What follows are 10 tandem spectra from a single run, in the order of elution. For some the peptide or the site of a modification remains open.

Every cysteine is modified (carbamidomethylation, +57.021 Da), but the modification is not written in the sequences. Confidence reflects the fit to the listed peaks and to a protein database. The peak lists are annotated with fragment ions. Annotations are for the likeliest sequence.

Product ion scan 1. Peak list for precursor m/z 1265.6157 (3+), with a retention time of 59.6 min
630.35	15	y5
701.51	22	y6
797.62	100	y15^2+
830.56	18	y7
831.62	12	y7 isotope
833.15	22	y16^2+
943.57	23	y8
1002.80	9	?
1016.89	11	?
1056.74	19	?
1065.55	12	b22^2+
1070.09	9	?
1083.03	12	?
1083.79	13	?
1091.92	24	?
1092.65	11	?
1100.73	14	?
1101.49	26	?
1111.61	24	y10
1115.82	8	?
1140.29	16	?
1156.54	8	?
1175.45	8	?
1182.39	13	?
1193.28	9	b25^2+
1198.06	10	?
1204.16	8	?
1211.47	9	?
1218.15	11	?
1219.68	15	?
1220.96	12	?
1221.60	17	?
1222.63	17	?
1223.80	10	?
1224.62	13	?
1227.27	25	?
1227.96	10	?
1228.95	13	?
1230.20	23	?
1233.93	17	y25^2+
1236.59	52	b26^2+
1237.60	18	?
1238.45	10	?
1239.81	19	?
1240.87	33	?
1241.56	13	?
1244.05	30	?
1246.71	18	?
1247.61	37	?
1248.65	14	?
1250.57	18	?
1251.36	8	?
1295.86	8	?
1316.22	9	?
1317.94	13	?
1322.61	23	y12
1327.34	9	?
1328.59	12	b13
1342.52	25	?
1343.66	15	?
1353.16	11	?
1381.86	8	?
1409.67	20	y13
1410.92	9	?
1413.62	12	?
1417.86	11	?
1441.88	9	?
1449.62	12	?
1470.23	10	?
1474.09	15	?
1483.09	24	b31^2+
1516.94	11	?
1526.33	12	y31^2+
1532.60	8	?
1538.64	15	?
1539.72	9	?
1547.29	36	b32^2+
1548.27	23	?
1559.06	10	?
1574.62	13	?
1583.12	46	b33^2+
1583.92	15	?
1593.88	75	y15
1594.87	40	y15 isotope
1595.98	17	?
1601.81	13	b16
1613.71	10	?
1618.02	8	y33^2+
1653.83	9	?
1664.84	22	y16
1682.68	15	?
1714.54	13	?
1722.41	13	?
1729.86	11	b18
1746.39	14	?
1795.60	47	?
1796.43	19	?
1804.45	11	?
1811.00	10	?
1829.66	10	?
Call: KGFPELALGTQDAGSEGAADDVAPSSPNPALEAPTQER selected as M+1
Certainty: good

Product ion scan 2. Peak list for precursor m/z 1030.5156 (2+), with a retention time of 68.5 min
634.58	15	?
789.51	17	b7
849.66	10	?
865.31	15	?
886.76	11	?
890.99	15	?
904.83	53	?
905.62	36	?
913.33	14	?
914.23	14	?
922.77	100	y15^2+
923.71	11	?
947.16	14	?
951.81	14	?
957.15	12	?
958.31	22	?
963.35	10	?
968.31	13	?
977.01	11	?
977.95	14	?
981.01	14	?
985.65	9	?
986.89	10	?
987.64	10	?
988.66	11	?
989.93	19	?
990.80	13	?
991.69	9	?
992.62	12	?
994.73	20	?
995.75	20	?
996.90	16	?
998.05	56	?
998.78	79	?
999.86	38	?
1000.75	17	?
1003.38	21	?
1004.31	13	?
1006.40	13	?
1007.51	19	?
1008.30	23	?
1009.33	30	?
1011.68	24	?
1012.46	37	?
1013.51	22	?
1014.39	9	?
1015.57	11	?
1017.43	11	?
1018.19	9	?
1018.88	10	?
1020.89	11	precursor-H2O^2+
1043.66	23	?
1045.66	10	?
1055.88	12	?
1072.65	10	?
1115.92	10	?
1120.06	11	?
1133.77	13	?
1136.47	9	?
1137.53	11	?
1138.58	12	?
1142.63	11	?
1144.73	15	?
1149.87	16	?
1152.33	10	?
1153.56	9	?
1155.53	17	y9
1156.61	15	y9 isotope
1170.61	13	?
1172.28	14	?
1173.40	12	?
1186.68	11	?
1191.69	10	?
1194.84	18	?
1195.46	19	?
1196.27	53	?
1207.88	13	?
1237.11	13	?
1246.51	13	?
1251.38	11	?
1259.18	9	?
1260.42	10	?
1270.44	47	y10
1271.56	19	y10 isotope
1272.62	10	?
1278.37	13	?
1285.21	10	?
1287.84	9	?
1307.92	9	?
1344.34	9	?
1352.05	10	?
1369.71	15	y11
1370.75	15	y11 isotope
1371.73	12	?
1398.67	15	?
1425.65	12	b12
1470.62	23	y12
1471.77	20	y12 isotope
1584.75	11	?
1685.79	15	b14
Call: SKPYLTVDQMM(ox)DFINLK selected as M+1
Certainty: tentative
Next best: SKPYLTVDQM(ox)MDFINLK selected as M+1 [tentative]
Same sequence; the site is what is uncertain.

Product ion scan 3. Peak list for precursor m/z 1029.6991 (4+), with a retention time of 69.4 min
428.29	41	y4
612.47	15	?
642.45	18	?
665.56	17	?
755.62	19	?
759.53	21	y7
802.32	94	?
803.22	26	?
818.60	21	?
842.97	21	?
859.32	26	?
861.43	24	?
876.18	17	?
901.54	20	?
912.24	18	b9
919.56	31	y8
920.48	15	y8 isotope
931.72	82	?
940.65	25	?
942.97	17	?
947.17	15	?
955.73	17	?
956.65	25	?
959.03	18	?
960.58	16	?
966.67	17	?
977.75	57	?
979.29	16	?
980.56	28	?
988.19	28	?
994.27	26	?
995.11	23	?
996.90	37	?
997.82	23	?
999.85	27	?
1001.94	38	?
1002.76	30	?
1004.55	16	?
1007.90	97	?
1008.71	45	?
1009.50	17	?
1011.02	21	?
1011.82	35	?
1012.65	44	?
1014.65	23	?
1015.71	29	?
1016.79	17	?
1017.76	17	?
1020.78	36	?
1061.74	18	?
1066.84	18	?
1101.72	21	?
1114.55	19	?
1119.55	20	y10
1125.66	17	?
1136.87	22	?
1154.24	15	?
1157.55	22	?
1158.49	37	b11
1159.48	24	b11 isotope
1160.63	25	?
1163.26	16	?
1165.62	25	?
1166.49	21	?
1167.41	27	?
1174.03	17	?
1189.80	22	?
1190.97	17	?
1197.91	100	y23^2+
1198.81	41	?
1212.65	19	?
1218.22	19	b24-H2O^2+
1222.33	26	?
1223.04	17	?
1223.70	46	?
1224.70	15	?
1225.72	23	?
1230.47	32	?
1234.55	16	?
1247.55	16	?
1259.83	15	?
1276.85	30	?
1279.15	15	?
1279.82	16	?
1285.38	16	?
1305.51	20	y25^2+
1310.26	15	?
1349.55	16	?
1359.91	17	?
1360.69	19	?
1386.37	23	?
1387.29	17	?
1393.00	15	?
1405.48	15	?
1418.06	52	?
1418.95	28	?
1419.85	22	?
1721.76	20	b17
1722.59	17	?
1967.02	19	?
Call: SCGSSCADSFVSSSSSQPVSIFSTSQAGLSSLCSDEPPSK selected as M+1
Certainty: tentative
Next best: SCGSSCADSFVSSSSSQPVSIFSTSQ(deam)AGLSSLCSDEPPSK [speculative]
Deamidation and a 13C precursor both add about 1 Da.

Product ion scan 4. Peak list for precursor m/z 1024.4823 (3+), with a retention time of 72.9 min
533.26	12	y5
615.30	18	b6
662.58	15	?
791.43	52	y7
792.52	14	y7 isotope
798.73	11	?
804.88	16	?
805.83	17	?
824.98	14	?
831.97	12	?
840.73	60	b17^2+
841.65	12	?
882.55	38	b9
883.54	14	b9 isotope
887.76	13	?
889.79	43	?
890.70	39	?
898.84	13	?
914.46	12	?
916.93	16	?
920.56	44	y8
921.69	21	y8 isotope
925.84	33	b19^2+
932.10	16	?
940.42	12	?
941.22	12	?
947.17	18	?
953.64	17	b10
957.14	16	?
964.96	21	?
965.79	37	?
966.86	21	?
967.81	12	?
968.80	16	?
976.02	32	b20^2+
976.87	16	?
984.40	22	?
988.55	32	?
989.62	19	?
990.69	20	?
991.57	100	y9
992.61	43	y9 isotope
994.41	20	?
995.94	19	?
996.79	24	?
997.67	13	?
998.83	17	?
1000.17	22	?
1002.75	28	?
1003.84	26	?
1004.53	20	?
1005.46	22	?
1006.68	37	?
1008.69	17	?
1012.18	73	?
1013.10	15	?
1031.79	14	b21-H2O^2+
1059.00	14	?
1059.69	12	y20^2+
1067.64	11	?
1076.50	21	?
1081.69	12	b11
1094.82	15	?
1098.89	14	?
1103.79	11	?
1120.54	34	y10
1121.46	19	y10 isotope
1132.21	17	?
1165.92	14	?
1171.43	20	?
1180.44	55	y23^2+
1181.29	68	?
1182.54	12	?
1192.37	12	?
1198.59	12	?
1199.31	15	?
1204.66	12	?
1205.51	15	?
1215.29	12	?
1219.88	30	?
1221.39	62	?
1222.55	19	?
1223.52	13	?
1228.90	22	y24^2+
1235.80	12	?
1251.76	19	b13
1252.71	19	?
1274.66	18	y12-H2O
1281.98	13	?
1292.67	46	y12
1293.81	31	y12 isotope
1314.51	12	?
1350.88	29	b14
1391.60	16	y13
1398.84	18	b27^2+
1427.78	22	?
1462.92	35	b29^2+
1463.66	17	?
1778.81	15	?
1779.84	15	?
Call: AQSAQEPAVAQAVVEEAVATEAEEEEEGAK selected as M+1
Certainty: fair

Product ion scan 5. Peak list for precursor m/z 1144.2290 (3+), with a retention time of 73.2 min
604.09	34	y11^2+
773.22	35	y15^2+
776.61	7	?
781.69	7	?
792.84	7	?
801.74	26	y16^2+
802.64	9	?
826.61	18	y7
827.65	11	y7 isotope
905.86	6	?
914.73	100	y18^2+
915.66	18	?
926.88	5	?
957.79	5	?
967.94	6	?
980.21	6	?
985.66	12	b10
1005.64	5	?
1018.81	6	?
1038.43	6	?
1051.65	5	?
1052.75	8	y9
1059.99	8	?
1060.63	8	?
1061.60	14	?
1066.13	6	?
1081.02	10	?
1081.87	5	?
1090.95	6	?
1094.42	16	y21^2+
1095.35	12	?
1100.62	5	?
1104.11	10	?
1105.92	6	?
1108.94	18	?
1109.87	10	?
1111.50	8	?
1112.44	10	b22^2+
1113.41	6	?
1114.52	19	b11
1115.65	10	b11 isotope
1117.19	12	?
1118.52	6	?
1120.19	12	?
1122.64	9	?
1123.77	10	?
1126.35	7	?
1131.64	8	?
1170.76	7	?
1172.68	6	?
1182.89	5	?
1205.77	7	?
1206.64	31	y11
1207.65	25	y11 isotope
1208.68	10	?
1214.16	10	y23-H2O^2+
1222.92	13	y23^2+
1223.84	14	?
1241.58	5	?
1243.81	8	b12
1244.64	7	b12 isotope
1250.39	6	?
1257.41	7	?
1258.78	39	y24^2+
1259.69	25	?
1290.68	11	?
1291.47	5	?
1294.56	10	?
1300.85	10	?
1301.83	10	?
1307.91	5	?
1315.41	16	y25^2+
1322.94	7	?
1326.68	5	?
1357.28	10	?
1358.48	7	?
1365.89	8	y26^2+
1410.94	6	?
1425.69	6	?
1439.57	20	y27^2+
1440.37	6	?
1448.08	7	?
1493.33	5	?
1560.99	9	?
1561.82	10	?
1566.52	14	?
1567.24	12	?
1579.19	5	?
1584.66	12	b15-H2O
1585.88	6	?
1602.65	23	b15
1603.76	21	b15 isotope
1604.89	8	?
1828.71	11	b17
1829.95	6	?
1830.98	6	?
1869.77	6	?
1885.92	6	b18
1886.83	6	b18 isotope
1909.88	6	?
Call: GLEPGVFTLAEEDDEPEGPPGSPGPEPQTVLLR selected as M+1
Certainty: firm

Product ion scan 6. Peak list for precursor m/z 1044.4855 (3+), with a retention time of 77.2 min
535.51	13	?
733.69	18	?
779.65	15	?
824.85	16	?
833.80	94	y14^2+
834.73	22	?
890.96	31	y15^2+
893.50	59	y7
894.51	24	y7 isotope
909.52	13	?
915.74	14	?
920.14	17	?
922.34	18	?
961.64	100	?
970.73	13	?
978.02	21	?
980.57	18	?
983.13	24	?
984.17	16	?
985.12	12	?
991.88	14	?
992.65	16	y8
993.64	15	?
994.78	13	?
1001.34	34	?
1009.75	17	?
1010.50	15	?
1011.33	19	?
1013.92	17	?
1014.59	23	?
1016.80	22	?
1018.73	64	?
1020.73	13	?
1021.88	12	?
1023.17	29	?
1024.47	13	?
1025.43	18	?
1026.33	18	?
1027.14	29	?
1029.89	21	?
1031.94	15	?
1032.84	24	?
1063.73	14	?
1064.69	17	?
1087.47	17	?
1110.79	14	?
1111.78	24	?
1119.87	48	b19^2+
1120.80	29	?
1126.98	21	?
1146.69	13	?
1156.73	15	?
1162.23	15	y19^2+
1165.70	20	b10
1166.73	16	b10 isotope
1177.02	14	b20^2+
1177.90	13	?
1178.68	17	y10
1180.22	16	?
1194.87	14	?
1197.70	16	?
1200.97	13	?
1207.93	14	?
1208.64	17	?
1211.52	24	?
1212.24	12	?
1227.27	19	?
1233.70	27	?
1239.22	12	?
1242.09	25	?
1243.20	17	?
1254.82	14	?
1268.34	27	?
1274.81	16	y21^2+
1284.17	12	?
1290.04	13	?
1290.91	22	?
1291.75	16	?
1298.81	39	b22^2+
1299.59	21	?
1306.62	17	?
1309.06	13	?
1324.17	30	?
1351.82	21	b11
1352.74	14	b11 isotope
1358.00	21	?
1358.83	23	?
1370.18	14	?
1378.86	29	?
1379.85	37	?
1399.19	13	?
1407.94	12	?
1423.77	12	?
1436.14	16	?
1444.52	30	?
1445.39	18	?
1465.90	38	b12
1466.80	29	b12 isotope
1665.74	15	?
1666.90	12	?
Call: VLAHYPQNIEWNPFDQ(deam)DAVNMLCMPK
Certainty: speculative
Next best: VLAHYPQNIEWN(deam)PFDQDAVNMLCMPK [speculative]; VLAHYPQN(deam)IEWNPFDQDAVNMLCMPK [speculative]
Same sequence; the site is what is uncertain.

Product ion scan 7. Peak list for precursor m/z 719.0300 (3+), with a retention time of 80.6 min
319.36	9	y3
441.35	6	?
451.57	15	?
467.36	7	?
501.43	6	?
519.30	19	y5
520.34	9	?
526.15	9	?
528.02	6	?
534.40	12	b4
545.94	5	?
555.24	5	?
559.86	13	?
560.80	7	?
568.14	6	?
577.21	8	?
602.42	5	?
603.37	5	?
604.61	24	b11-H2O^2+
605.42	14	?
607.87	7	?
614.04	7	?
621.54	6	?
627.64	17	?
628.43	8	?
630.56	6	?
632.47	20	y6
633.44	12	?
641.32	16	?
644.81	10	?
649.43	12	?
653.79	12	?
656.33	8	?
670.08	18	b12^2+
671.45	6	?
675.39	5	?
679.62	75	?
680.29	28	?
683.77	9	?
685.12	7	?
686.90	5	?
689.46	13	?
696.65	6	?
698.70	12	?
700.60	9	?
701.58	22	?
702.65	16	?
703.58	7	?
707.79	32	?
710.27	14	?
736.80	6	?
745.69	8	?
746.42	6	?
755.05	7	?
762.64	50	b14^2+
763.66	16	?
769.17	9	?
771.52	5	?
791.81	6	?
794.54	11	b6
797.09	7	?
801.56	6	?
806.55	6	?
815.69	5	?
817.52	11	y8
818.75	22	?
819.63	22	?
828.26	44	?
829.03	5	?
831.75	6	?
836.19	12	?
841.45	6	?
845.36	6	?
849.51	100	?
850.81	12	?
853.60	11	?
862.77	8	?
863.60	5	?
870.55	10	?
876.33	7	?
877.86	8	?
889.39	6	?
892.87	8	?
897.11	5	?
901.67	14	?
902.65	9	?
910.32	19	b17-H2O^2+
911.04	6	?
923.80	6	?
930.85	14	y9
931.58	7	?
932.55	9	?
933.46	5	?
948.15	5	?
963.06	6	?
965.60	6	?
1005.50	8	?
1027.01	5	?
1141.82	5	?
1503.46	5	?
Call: M(ox)WVTFLEGSSALNALSLN(deam)GK
Certainty: good

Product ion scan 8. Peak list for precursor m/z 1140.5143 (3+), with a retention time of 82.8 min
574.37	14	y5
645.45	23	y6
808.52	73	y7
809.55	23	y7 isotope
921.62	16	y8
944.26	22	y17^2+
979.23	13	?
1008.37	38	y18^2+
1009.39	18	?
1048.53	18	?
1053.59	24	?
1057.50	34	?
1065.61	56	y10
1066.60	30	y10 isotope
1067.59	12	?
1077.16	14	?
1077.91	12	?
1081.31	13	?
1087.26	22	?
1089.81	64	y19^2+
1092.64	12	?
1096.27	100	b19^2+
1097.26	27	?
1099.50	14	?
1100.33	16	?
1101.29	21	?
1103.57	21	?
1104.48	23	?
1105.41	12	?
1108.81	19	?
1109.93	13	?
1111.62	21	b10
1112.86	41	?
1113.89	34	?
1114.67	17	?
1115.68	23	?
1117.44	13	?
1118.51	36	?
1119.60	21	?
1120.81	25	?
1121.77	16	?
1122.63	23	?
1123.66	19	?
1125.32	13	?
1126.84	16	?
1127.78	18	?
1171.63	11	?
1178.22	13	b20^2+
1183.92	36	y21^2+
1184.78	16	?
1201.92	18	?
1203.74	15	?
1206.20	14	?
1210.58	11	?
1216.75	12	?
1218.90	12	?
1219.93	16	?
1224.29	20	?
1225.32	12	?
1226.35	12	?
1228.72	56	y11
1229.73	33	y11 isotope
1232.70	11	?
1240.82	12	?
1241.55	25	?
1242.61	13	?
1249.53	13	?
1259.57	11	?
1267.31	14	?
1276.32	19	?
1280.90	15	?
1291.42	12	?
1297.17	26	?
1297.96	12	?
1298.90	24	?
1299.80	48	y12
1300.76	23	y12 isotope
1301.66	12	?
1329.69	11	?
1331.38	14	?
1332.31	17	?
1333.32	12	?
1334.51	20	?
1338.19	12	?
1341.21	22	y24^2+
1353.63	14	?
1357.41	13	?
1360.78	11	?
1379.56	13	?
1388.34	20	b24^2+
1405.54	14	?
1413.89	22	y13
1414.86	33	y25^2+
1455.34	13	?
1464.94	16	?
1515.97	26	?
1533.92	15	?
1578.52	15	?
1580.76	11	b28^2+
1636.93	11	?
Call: LYDVTFEN(deam)AGMYQCIAENAYGSIYANAELK
Certainty: tentative
Next best: LYDVTFENAGMYQ(deam)CIAENAYGSIYANAELK [speculative]; LYDVTFENAGMYQCIAEN(deam)AYGSIYANAELK [speculative]
Same sequence; the site is what is uncertain.

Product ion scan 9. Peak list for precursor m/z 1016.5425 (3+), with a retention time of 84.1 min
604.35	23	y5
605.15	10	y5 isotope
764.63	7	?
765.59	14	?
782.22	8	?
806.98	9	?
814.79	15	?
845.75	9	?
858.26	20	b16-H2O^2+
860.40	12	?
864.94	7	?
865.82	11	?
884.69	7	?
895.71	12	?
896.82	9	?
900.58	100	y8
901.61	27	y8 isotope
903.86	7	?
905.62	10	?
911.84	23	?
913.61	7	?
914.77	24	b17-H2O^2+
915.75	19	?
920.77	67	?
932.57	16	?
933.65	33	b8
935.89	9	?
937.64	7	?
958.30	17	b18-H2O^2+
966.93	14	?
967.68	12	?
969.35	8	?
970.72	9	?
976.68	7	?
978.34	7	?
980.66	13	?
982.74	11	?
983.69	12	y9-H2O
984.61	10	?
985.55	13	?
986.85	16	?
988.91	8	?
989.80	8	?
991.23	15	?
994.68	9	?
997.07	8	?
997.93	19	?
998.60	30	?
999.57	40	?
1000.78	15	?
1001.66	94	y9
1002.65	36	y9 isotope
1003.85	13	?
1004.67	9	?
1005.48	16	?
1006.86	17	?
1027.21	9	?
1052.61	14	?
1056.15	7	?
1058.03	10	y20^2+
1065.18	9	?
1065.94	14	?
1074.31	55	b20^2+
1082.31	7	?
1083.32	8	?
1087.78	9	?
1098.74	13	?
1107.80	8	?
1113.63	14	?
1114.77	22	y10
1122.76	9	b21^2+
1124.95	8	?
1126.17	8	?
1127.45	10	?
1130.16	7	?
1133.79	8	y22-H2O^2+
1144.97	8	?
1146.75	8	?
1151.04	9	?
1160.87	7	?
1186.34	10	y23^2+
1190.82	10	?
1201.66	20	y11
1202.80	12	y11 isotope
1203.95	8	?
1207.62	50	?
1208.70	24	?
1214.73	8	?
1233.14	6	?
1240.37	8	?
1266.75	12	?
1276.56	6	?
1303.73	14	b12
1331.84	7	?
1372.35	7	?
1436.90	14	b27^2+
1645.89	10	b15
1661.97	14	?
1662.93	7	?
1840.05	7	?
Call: WFTIQSGLSPSVQTLSLSITPAQTAAWR selected as M+1
Certainty: good

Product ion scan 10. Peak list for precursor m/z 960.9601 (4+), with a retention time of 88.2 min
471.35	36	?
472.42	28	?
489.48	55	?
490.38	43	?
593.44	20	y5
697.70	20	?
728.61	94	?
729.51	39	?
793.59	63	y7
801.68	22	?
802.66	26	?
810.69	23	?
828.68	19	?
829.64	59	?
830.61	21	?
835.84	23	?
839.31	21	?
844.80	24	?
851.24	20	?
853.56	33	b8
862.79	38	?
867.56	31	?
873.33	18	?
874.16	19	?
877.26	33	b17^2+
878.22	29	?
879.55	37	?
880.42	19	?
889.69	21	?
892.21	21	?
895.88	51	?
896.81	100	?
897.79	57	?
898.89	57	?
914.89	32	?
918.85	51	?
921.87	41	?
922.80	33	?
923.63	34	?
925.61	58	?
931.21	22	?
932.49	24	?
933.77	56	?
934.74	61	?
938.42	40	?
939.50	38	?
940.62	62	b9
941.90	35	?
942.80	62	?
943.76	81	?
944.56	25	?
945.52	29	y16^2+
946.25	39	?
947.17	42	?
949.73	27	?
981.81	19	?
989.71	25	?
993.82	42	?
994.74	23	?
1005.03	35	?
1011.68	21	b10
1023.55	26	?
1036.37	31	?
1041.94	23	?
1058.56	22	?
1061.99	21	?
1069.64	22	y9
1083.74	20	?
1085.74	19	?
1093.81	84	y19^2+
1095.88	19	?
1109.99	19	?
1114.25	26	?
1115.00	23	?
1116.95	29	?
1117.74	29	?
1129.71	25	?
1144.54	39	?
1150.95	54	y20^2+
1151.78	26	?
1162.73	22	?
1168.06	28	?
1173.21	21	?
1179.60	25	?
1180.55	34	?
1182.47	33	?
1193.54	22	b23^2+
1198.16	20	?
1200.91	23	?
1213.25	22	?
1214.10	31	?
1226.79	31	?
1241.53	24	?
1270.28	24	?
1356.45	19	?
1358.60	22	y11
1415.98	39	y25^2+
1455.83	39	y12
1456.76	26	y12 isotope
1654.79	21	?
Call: NAQLLSLISAPSTMLN(deam)PAQSDTMPCEYLSLDAMEK
Certainty: tentative
Next best: NAQLLSLISAPSTMLNPAQ(deam)SDTMPCEYLSLDAMEK [speculative]; NAQLLSLISAPSTMLNPAQSDTMPCEYLSLDAMEK selected as M+1 [speculative]

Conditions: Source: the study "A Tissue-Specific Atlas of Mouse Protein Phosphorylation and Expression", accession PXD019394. Sample origin: Mus musculus. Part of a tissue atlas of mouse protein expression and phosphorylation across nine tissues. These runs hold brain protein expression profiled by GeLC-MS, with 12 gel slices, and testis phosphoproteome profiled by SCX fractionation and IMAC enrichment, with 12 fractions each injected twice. Recorded for this sample: run type: fraction series; material: brain; extract: whole proteome, in-gel tryptic digest; fraction: 4. Digestion enzyme: trypsin. The peptide ions were fragmented by CID; the mass spectrometer was LTQ Orbitrap. The fragment scans are low resolution (about ±0.5 m/z).